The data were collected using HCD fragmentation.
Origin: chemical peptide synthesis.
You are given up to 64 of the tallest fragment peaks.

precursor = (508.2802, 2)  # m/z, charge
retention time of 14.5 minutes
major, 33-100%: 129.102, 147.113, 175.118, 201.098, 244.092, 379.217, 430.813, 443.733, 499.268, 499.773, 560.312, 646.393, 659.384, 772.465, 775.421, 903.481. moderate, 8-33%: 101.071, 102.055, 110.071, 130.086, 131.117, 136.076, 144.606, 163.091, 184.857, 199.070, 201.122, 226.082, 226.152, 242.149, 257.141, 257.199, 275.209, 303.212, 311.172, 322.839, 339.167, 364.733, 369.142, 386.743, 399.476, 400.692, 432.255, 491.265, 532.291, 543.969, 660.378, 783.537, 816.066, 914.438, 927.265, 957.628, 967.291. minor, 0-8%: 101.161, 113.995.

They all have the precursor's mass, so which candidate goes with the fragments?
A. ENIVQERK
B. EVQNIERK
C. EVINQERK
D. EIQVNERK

A; ENIVQERK.

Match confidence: confident, 99%
Peak identities:
Imm-Q	101.071
a1+	102.055
y1-H2O+	129.102
y1-NH3+	130.086
y1+	147.113
b2-H2O+	226.082
b2+	244.092
y2+	303.212
b3-H2O+	339.167
y3+	432.255
prec-H2O++	499.268
prec-H2O++ isotope	499.773
y4+	560.312
y5+	659.384
y6+	772.465